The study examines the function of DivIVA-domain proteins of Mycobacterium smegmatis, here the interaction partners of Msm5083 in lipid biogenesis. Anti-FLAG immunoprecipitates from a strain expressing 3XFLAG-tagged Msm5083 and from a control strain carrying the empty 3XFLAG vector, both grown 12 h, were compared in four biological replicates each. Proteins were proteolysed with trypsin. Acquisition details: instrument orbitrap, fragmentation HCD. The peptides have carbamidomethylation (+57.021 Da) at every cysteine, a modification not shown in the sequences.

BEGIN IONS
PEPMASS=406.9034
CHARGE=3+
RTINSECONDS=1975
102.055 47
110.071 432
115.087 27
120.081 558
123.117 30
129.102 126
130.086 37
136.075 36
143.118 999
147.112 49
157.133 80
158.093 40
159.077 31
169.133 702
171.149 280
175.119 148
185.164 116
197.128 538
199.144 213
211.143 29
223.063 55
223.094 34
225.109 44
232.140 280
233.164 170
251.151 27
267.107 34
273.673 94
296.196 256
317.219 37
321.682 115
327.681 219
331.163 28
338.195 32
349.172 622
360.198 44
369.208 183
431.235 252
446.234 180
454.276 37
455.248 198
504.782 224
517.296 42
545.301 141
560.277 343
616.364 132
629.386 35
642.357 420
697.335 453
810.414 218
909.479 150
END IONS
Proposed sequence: IPVVIHEANAR (0.99)
Calculated mass: 1217.6881 Da
Bonds covered: 9 of 10
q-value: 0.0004
Order not fixed by the main ion series: N9-A10
Marked peaks: 102.055 imm(E), 110.071 imm(H), 158.093 y1-NH3, 175.119 y1, 211.143 b2, 296.196 PVV internal, 349.172 y6^2+, 360.198 y3, 369.208 y10^3+, 431.235 y4, 455.248 y8^2+, 504.782 y9^2+, 560.277 y5, 697.335 y6, 810.414 y7